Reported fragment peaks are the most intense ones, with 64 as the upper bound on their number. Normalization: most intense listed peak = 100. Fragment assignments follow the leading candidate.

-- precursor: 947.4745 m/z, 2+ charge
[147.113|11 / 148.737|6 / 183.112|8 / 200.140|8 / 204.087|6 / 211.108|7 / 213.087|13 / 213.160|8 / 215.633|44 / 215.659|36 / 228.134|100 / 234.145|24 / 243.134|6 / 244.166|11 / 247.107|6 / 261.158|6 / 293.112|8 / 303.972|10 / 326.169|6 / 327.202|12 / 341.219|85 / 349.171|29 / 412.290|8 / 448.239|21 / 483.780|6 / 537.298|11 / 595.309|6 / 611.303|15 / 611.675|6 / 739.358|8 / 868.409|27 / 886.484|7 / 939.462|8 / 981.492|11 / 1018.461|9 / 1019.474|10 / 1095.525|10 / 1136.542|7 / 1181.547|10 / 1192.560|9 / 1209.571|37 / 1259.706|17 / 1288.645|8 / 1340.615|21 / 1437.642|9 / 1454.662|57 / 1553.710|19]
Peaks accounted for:
147.113	y1
234.145	y2
349.171	y3
448.239	y4
611.303	y5
739.358	y6
868.409	y7
981.492	y8
1095.525	y9
1209.571	y10
1340.615	y11
1454.662	y12
1553.710	y13
228.134	b2
341.219	b3
1192.560	y10-NH3
1437.642	y12-NH3
211.108	b2-NH3
537.298	b5-NH3
200.140	a2
213.160	internal LV
243.134	internal IE
327.202	internal NLV
What it could be:
- LNLVNMNNIEQYVDSK: near certain
PTMs: none
Calculated monoisotopic mass: 1892.9302 Da
Share of listed intensity explained: 67%
Protein match: Fibroleukin (FGL2, Q29RY7)
Position in protein: 161-176
Organism: Bos taurus
Residues whose order the peaks leave open: L1-N2

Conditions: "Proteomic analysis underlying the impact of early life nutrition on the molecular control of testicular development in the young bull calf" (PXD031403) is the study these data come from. The sample analysed here came from Bos taurus. Holstein bull calves were fed a high or moderate plane of nutrition for the first 12 weeks of life. Testes parenchyma proteomes were compared to see how early life nutrition affects testicular development. Recorded for this sample: material: testes parenchyma. The proteins had been digested by trypsin. Fragmentation by HCD; spectra measured on Q Exactive.